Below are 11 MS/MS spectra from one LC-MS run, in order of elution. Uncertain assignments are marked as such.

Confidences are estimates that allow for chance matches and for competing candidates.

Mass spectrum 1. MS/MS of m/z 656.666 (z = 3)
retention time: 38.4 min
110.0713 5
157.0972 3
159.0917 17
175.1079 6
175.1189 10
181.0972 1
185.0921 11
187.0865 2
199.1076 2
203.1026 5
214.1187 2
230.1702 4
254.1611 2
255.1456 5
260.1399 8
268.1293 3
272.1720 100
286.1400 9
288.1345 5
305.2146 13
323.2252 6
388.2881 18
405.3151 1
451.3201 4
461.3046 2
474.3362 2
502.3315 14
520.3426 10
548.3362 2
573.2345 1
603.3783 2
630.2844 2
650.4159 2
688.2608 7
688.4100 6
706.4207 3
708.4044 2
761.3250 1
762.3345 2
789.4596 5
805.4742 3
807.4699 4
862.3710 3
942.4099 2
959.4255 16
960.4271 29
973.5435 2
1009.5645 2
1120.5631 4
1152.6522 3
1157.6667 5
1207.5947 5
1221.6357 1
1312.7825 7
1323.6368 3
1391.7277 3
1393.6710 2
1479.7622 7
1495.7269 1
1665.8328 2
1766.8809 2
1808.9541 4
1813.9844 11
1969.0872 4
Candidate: TTTWSK(tmtpro)PTMQDDPR - 99%
Elemental formula: C78[13C]7H135N21[15N]2O28S
Theoretical neutral mass: 1966.9743 Da
Identified fragments: immonium W 159.0917; a2 175.1079; y1 175.1189; internal-PT-H2O 181.0972; b2-H2O 185.0921; internal-PT 199.1076; b2 203.1026; y2-H2O 254.1611; y2-NH3 255.1456; internal-TW-CO 260.1399; y2 272.1720; b3-H2O 286.1400; internal-TW 288.1345; whole tag 305.2146; internal-SK(tmtpro)-H2O 502.3315; internal-SK(tmtpro) 520.3426; internal-PTMQD 573.2345; y5 630.2844; internal-PTMQDD 688.2608; internal-WSK(tmtpro)-H2O 688.4100; internal-WSK(tmtpro) 706.4207; y6 761.3250; internal-TWSK(tmtpro) 807.4699; y7 862.3710; y8 959.4255; b6 1009.5645; y9 1391.7277

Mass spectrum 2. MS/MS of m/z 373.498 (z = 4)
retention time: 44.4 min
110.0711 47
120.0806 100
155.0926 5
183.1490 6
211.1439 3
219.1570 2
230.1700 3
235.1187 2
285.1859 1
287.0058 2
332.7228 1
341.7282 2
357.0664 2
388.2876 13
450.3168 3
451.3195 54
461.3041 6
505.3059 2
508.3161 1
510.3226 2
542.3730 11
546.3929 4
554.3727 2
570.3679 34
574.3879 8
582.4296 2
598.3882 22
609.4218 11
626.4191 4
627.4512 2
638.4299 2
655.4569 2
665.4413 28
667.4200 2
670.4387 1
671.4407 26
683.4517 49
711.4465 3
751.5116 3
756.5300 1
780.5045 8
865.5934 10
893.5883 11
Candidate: HK(tmtpro)LPLFK(tmtpro) - 98%
Elemental formula: C60[13C]14H121N13[15N]4O14
Theoretical neutral mass: 1489.9630 Da
Identified fragments: immonium H 110.0711; immonium F 120.0806; internal-LP-CO 183.1490; internal-LP 211.1439; y1 451.3195; y5(2+) 461.3041; a2 542.3730; internal-K(tmtpro)L 546.3929; b2 570.3679; y2 598.3882; a3 655.4569; b3-H2O 665.4413; b3 683.4517; internal-K(tmtpro)LPL 756.5300; b4 780.5045; a5 865.5934; b5 893.5883

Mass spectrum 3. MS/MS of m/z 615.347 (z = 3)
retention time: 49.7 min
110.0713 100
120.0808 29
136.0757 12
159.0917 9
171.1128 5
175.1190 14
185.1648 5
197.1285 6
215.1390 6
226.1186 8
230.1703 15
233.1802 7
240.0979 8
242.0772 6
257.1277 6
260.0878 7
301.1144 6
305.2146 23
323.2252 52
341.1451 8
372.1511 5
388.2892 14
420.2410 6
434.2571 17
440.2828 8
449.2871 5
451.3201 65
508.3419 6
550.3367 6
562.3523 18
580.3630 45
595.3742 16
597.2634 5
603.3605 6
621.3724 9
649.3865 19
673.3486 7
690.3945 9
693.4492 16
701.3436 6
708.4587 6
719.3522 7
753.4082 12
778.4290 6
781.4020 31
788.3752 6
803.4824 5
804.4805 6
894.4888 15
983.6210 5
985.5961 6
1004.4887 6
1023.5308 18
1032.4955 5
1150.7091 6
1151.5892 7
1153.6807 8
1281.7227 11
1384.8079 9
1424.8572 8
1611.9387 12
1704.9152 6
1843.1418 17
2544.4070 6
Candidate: IVVHTAC(cam)IEQLEK(tmtpro) - 99%
Elemental formula: C75[13C]7H139N19[15N]2O24S
Theoretical neutral mass: 1843.0198 Da
Source protein: Diacylglycerol kinase iota (Dgki, F1MAB7)
Location: 210-222
Identified fragments: immonium H 110.0713; a2 185.1648; whole tag 305.2146; b4 449.2871; y1 451.3201; b5 550.3367; y2-H2O 562.3523; y2 580.3630; b6-H2O 603.3605; b6 621.3724; y3 693.4492; a7 753.4082; b7 781.4020; y4-NH3 804.4805; b8 894.4888; b9 1023.5308; b10 1151.5892

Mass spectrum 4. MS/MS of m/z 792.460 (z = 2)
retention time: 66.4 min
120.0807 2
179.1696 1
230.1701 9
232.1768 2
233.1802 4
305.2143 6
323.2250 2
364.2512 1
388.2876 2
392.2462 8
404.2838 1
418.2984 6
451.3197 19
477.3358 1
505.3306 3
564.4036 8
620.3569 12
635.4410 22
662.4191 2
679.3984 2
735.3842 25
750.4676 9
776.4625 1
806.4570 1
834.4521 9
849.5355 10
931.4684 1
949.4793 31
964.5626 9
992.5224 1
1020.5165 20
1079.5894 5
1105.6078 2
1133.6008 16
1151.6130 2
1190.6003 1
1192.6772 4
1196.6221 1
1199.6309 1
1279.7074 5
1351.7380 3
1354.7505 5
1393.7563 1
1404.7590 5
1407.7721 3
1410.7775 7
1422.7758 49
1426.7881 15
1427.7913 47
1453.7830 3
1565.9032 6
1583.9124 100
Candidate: (tmtpro)-SLDDVDALK(tmtpro) - 99%
Elemental formula: C57[13C]14H120N12[15N]4O23
Theoretical neutral mass: 1582.9063 Da
Identified fragments: whole tag 305.2143; a1 364.2512; b1 392.2462; y1 451.3197; a2 477.3358; b2 505.3306; y2 564.4036; b3 620.3569; y3 635.4410; b4 735.3842; y4 750.4676; a5 806.4570; b5 834.4521; y5 849.5355; b6-H2O 931.4684; b6 949.4793; y6 964.5626; a7 992.5224; b7 1020.5165; y7 1079.5894; a8 1105.6078; b8 1133.6008; y8 1192.6772; precursor 1583.9124

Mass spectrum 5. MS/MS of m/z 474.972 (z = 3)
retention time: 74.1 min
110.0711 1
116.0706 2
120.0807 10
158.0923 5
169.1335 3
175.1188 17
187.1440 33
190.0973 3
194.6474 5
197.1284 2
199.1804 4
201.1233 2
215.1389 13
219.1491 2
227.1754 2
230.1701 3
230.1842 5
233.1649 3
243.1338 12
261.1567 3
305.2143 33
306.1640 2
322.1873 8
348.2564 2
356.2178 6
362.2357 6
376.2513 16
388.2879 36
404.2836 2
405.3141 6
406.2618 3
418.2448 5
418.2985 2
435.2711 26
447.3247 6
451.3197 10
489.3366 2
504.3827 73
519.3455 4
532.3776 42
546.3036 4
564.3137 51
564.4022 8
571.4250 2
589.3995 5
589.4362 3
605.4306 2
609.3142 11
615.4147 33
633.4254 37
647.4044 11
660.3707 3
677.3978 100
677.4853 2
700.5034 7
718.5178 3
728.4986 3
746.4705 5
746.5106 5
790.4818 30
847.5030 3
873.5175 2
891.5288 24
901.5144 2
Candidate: K(tmtpro)VTILELFR - 98%
Elemental formula: C61[13C]7H116N14[15N]2O16
Theoretical neutral mass: 1421.8931 Da
Source protein: Solute carrier family 2, facilitated glucose transporter member 1 (Slc2a1, P11167)
Location: 256-264
Identified fragments: immonium F 120.0807; y1-NH3 158.0923; y1 175.1188; internal-TI-CO 187.1440; internal-TI-H2O 197.1284; internal-IL-CO 199.1804; internal-VT 201.1233; internal-TI 215.1389; internal-IL 227.1754; internal-LE 243.1338; whole tag 305.2143; y2 322.1873; internal-ILE 356.2178; a1 405.3141; y3-NH3 418.2448; y3 435.2711; a2 504.3827; b2 532.3776; y4-H2O 546.3036; y4 564.3137; a3 605.4306; b3-H2O 615.4147; b3 633.4254; y5-NH3 660.3707; y5 677.3978; a4 718.5178; b4-H2O 728.4986; b4 746.5106; y6 790.4818; y7-H2O 873.5175; y7 891.5288

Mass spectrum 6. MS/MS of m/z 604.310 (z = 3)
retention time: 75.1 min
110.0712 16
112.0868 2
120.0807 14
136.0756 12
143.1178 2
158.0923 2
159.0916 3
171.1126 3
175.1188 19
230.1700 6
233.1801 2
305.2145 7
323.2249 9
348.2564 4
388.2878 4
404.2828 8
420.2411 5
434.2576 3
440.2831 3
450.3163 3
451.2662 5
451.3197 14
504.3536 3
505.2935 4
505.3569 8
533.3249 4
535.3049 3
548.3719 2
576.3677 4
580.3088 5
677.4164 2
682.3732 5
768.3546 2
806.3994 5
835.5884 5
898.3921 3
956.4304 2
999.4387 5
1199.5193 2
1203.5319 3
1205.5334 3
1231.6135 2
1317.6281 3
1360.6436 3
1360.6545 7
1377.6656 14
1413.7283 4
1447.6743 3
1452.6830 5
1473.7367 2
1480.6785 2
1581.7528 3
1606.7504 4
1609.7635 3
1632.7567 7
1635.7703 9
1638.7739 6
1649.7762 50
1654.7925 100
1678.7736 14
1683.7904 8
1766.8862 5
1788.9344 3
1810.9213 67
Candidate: (tmtpro)-ETFLTSPEELYR with a sodium ion in place of a proton (+21.982 Da) (unlocalised) - 90%
Identified fragments: immonium R-NH3 112.0868; immonium F 120.0807; immonium Y 136.0756; y1-NH3 158.0923; y1 175.1188; whole tag 305.2145; b1 434.2576; y3 451.2662; b2 535.3049; y4 580.3088; b3 682.3732; y7-NH3 898.3921; y8-NH3 999.4387; b8 1231.6135; y11-NH3 1360.6436; b9 1360.6545; y11 1377.6656; b10 1473.7367; precursor 1810.9213

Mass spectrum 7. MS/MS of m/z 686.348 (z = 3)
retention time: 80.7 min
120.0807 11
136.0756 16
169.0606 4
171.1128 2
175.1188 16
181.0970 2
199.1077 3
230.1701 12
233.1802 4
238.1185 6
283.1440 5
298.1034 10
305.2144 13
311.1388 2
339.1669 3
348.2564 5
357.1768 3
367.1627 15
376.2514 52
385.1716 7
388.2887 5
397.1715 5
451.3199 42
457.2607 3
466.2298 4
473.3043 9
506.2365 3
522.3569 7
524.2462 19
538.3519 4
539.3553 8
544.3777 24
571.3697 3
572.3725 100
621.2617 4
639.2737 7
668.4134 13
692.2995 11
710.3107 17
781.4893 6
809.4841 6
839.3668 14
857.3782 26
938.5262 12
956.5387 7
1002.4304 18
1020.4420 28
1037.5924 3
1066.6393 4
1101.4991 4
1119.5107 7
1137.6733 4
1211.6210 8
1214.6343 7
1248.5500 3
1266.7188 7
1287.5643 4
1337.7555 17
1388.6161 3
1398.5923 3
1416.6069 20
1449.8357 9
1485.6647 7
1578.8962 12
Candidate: no peptide assigned

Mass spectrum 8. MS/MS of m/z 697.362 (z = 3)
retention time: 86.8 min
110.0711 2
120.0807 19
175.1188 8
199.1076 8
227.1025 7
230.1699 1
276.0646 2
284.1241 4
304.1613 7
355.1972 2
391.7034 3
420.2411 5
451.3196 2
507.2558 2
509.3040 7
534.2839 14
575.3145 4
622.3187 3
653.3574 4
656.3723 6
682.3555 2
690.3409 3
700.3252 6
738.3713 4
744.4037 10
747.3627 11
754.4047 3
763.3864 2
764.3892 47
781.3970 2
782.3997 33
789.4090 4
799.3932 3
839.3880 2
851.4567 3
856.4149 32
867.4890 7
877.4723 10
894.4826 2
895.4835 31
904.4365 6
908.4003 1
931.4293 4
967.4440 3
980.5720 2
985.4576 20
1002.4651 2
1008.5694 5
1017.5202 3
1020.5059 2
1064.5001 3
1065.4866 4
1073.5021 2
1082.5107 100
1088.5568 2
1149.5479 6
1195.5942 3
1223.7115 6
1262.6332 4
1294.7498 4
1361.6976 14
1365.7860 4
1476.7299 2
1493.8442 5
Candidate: (tmtpro)-DNFTLIPEGVN(-nh3)GIEER - 70%; or none of these - 30%
Identified fragments: immonium F 120.0807; y1 175.1188; internal-PE-CO 199.1076; internal-PE 227.1025; internal-PEG 284.1241; y2 304.1613; b1 420.2411; b2 534.2839; a3 653.3574; y6 700.3252; a4 754.4047; b4-H2O 764.3892; b4 782.3997; y7 799.3932; y8-NH3 839.3880; y8 856.4149; a5 867.4890; b5-H2O 877.4723; b5 895.4835; y9-H2O 967.4440; a6 980.5720; y9 985.4576; b6 1008.5694; y10-H2O 1064.5001; y10-NH3 1065.4866; y10 1082.5107; y11 1195.5942

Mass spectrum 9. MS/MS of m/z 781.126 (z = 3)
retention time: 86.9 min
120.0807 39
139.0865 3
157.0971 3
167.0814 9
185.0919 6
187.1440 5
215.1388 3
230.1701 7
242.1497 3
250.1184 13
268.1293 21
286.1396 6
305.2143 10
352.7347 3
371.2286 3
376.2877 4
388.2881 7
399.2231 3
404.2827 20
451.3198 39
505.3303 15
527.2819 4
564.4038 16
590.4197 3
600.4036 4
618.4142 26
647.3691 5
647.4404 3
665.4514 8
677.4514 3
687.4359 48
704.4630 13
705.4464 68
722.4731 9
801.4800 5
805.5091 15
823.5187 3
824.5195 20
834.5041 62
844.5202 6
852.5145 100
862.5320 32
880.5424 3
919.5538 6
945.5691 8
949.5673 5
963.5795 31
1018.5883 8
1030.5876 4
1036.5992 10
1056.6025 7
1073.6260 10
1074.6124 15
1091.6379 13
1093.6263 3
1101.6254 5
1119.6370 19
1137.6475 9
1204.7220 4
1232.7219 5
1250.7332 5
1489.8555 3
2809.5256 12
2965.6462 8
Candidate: no reliable match

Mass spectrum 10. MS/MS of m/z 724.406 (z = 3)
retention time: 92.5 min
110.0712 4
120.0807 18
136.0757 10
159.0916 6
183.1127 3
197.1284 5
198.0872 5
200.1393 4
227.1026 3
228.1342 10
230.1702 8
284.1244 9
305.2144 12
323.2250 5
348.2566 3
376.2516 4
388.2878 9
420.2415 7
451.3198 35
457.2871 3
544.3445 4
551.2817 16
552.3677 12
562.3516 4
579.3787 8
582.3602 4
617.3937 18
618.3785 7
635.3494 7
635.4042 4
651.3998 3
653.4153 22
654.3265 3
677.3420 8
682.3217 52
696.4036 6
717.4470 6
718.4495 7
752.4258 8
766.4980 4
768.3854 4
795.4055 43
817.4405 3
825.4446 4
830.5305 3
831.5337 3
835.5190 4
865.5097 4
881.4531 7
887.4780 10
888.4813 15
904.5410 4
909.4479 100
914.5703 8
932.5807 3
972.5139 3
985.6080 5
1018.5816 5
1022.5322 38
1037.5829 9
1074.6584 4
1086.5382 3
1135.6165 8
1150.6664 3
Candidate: (tmtpro)-DMMLNIINSS(-h2o)ITTK(tmtpro) - 70%; or (tmtpro)-DMMLNIINS(-h2o)SITTK(tmtpro) - 20%
Localization is not certain.
Source protein: T-complex protein 1 subunit gamma (Cct3, Q6P502)
Location: 150-163
Identified fragments under the best match: internal-S(-h2o)I 183.1127; internal-LN-CO 200.1393; internal-LN 228.1342; whole tag 305.2144; b1 420.2415; y1 451.3198; b2 551.2817; y2 552.3677; y3-H2O 635.4042; y3 653.4153; a3 654.3265; b3 682.3217; y4 766.4980; b4 795.4055; y5 835.5190; a5 881.4531; y6-H2O 904.5410; b5 909.4479; y7-H2O 1018.5816; b6 1022.5322; b7 1135.6165

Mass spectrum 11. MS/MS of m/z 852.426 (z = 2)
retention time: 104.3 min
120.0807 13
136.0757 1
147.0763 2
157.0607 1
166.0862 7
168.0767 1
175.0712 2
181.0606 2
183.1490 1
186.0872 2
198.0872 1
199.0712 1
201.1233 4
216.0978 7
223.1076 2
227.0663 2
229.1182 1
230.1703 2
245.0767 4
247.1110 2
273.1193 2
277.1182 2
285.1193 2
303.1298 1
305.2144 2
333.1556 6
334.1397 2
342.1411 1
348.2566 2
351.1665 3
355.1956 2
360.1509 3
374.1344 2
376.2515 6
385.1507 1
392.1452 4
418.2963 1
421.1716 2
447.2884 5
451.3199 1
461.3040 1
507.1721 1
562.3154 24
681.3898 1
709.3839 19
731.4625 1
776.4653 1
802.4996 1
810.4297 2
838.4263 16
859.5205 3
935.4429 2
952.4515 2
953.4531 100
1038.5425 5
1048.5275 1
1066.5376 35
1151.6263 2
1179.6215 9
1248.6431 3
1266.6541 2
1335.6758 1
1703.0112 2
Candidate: (tmtpro)-AADFEDLLSSQGF - 99%
Elemental formula: C70[13C]7H115N15[15N]2O26
Theoretical neutral mass: 1702.8375 Da
Source protein: Auxilin (Dnajc6, A0A8I6AMT9)
Location: 834-846
Identified fragments: immonium F 120.0807; internal-SS-CO 147.0763; internal-SS-H2O 157.0607; y1 166.0862; internal-SS 175.0712; internal-QG 186.0872; internal-SQ-H2O 198.0872; internal-LS 201.1233; internal-SQ 216.0978; y2 223.1076; internal-ED-H2O 227.0663; internal-DL 229.1182; internal-ED 245.0767; internal-SQG 273.1193; internal-FE 277.1182; internal-SSQ-H2O 285.1193; internal-SSQ 303.1298; whole tag 305.2144; y3-H2O 333.1556; y3-NH3 334.1397; a1 348.2566; y3 351.1665; internal-SSQG 360.1509; internal-DFE-H2O 374.1344; b1 376.2515; internal-DFE 392.1452; y4-NH3 421.1716; b2 447.2884; internal-DFED 507.1721; b3 562.3154; a4 681.3898; b4 709.3839; a5 810.4297; b5 838.4263; b6-H2O 935.4429; b6 953.4531; a7 1038.5425; b7-H2O 1048.5275; b7 1066.5376; a8 1151.6263; b8 1179.6215; b9-H2O 1248.6431; b9 1266.6541; b10-H2O 1335.6758

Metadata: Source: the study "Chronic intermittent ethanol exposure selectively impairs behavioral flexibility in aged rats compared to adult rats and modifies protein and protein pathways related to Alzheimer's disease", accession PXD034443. Sample from Rattus norvegicus. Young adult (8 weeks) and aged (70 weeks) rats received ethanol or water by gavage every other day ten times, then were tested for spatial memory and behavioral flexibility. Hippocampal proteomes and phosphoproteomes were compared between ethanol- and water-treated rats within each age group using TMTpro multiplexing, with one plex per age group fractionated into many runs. Sample details: material: hippocampus; time: young adult (8 weeks old at start); tmt mix: ethanol gavage and water gavage rats; fraction: 20. The proteins underwent trypsin digestion. Spectrometer: Q Exactive HF.